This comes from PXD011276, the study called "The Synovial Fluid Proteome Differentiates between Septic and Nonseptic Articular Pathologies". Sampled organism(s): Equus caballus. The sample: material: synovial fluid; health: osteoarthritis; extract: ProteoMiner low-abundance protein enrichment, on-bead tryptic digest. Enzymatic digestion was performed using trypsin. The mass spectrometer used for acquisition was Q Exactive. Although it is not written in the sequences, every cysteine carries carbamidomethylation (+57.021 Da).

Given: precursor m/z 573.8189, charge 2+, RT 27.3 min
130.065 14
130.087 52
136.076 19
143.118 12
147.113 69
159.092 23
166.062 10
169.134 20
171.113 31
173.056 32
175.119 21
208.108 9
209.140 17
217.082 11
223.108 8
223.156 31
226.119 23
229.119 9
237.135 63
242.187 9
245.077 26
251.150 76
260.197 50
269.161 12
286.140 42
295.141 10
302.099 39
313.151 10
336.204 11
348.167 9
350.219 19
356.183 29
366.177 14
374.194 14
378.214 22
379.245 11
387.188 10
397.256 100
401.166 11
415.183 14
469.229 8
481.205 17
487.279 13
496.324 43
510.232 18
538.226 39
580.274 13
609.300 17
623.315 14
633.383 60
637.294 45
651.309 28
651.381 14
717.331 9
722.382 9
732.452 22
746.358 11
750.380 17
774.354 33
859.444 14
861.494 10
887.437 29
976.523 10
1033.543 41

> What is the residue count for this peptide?
The peptide is 10 residues long.

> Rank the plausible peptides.
#1 IGDEVHVHLK [99%]

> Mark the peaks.
130.09 [y1-17]; 143.12 [a2]; 147.11 [y1]; 171.11 [b2]; 173.06 [int. GD]; 209.14 [int. VH-28]; 217.08 [int. DE-28]; 223.16 [int. HL-28]; 229.12 [int. EV]; 237.14 [int. VH]; 242.19 [y2-18]; 245.08 [int. DE]; 251.15 [int. HL]; 260.20 [y2]; 286.14 [b3]; 302.10 [int. GDE]; 336.20 [int. VHV]; 348.17 [int. EVH-18]; 350.22 [int. VHL]; 366.18 [int. EVH]; 374.19 [int. HVH]; 379.25 [y3-18]; 387.19 [a4]; 397.26 [y3]; 401.17 [int. GDEV]; 415.18 [b4]; 481.21 [int. DEVH]; 487.28 [int. HVHL]; 496.32 [y4]; 623.32 [a6]; 633.38 [y5]; 651.31 [b6]; 722.38 [a7]; 732.45 [y6]; 750.38 [b7]; 859.44 [a8]; 861.49 [y7]; 887.44 [b8]; 976.52 [y8]; 1033.54 [y9]

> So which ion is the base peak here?
Ion: y3. m/z: 397.256. Corresponds to the last 3 residues (HLK), charge 1+.

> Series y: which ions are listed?
y1, y2, y3, y4, y5, y6, y7, y8 and y9.